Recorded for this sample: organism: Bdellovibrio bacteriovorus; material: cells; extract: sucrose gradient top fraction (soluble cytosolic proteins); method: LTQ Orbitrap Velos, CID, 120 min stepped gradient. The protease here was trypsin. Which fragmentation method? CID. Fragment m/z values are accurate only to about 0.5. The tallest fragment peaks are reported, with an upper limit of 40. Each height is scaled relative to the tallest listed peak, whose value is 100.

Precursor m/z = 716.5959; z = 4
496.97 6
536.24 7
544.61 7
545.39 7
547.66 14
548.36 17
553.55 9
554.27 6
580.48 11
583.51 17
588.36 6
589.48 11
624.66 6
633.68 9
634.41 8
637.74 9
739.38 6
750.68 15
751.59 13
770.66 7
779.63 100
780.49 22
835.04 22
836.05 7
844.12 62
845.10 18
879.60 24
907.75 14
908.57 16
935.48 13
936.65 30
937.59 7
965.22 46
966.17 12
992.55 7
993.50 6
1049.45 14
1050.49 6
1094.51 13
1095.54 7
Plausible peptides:
#1 IDLHAVTGQGGGAEGSFTAPGHSSTFSFK	90%
Chemical formula: C126H187N35O42
Bonds covered: 7 of 28
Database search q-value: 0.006
Cleavage: one end was not made by the enzyme
Identified fragments:
  496.97 b10(2+)
  547.66 y10(2+)
  583.51 y11(2+)
  589.48 b13(2+)
  750.68 y14(2+) or b7
  779.63 y15(2+) or b25(3+)
  835.04 y16-H2O(2+)
  844.12 y16(2+)
  879.60 y17(2+)
  935.48 b9
  936.65 y19(2+)
  965.22 y20(2+)
  992.55 b10
  1049.45 b11
  1050.49 b11 13C
  1094.51 y10
  1095.54 y10 13C